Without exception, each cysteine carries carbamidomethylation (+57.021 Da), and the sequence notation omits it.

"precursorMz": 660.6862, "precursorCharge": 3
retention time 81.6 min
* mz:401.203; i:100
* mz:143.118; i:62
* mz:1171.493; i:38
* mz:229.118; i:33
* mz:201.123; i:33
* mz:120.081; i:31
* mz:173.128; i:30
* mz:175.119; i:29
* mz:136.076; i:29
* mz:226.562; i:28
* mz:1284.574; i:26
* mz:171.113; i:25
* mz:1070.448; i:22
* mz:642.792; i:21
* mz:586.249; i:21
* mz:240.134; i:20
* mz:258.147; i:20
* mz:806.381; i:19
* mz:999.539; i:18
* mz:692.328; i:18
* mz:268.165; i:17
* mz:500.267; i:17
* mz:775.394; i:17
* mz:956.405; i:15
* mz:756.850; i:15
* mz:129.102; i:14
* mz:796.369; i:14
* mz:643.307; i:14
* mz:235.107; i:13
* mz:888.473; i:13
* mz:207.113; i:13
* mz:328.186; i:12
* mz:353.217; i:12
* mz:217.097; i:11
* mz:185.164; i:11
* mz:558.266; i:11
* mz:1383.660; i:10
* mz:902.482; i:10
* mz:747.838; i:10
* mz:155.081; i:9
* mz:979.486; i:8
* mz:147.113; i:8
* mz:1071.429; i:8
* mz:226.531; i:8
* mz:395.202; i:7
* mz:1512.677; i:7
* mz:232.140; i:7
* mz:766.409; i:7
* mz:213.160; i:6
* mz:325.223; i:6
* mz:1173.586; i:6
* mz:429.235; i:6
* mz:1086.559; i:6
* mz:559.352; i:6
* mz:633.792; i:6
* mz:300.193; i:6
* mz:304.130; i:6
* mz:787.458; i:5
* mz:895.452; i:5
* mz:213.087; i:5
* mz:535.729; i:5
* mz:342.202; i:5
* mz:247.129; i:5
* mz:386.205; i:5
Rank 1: FKQPDLSYIINSANEIK (0.90)
Modified residues: none | Chemical formula: C90H142N22O28 | Calculated monoisotopic mass: 1979.0364 Da | Protein: Nucleotide sugar dehydrogenase (Ferpe_0090, H9U9Q9) | Position in protein: 100-116 | Measured neutral mass: 1979.037 Da | Order taken from the database: F1-Y8, N11-I16
Assignments: {"120.081": "Imm-F", "129.102": "y1-H2O", "136.076": "Imm-Y", "147.113": "y1", "775.394": "y7", "888.473": "y8", "979.486": "b8"}
Likely co-fragmented peptide: GISIVEVLTNCHTYYGR (3+, m/z 661.33): b2 171.113, y1 175.119, y2 232.140, y3 395.202, y4 558.266, y6 796.369, y7 956.405, y8 1070.448, y9 1171.493, y10 1284.574

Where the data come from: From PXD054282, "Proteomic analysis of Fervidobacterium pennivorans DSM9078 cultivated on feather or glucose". The sample is from Fervidobacterium pennivorans DSM 9078. The sample: strain: DSM 9078; genome: CP003260. Peptides were produced with trypsin as the protease. Instrument of acquisition: Orbitrap Exploris 480.